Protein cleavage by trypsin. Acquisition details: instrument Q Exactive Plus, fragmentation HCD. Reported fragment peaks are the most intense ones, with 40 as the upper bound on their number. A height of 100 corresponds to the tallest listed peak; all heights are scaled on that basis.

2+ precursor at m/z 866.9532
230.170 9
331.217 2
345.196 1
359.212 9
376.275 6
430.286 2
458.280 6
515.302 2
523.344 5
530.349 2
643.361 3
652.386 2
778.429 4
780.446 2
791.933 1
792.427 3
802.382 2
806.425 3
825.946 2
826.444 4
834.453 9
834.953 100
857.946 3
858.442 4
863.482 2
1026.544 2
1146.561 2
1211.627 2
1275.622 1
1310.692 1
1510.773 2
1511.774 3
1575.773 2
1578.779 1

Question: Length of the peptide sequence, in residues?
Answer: Its length is 10 residues.

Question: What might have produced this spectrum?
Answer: (+229.16)-EVGQYM(+15.99)QEFK(+229.16) [high, 99%]

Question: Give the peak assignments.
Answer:
834.953: parent-CH4SO^2
230.170: whole tag
359.212: b1
458.280: b2
376.275: y1
523.344: y2
778.429: a5
858.442: parent-NH3^2
643.361: b4
806.425: b5
857.946: parent-H2O^2
1211.627: y8-CH4SO
863.482: y5-CH4SO
331.217: a1
430.286: a2
780.446: y4
515.302: b3
652.386: y3
1146.561: b8-CH4SO
1026.544: y6-CH4SO
1310.692: y9-CH4SO
1275.622: y8

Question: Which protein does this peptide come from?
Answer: UDP-glucose 6-dehydrogenase (DQK91_06730, A0A6P1ZMD2), residues 105 to 114.

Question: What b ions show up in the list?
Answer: b1, b2, b3, b4 and b5.

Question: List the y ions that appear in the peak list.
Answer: y1, y2, y3, y4 and y8.